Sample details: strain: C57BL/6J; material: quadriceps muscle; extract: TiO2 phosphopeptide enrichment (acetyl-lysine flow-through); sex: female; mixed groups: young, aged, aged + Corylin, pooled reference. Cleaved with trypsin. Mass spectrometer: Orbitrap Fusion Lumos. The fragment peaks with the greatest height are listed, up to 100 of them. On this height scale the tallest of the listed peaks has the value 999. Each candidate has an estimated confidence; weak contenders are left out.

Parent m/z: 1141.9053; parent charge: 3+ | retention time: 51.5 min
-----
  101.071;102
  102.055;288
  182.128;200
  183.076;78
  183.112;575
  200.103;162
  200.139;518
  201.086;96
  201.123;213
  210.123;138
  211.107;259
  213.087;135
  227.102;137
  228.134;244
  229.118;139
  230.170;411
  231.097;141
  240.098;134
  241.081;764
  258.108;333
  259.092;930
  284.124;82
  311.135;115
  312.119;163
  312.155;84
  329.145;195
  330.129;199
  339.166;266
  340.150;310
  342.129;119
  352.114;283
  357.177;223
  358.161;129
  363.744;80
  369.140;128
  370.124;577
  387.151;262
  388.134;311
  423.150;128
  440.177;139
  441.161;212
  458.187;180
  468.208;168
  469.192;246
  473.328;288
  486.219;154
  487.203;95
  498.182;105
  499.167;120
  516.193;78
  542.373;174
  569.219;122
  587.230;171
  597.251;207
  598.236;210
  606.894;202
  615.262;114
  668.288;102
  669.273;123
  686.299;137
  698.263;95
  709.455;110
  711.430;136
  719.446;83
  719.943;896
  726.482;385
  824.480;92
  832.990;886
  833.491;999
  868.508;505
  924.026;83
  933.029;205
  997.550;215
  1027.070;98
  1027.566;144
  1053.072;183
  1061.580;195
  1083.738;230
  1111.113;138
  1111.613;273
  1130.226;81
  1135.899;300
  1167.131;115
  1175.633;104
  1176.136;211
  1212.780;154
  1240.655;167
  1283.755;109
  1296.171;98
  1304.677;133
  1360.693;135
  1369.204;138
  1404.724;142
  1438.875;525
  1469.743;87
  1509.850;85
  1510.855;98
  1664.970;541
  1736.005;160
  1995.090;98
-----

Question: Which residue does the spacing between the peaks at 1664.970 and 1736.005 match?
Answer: The distance between the peaks is 71.035, which fits the residue mass of alanine (A), 71.037.

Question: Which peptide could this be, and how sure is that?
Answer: (+229.16)-EEEAQEEEVQEEAPEPEEK(+229.16)PRPK(+229.16) - very high

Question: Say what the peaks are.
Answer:
| m/z | ion |
|---|---|
| 473.328 | y2 |
| 726.482 | y4 |
| 363.744 | y4 2+ |
| 1083.738 | y5 |
| 542.373 | y5 2+ |
| 1212.780 | y6 |
| 606.894 | y6 2+ |
| 1438.875 | y8 |
| 719.943 | y8 2+ |
| 1664.970 | y10 |
| 832.990 | y10 2+ |
| 1736.005 | y11 |
| 868.508 | y11 2+ |
| 933.029 | y12 2+ |
| 997.550 | y13 2+ |
| 1061.580 | y14 2+ |
| 1111.113 | y15 2+ |
| 1175.633 | y16 2+ |
| 1304.677 | y18 2+ |
| 709.455 | y4-NH3 |
| 711.430 | y8-NH3 2+ |
| 824.480 | y10-NH3 2+ |
| 924.026 | y12-H2O 2+ |
| 1053.072 | y14-NH3 2+ |
| 1167.131 | y16-NH3 2+ |
| 1296.171 | y18-NH3 2+ |
| 311.135 | internal EAQ-H2O |
| 312.119 | internal EEA-H2O |
| 329.145 | internal EAQ |
| 330.129 | internal EEA |
| 339.166 | internal EVQ-H2O |
| 340.150 | internal EEV-H2O |
| 357.177 | internal EVQ |
| 358.161 | internal EEV |
| 369.140 | internal QEE-H2O |
| 370.124 | internal EEE-H2O |
| 387.151 | internal QEE |
| 388.134 | internal EEE |
| 458.187 | internal EEAQ |
| 486.219 | internal EEVQ |
| 487.203 | internal EEEV |
| 516.193 | internal QEEE |
| 101.071 | Imm-Q |
| 102.055 | Imm-E |
| 230.170 | tag ion |
| 833.491 | y10 2+ 13C |
| 1111.613 | y15 2+ 13C |
| 1176.136 | y16 2+ 13C |

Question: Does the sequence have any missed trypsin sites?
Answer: There are none.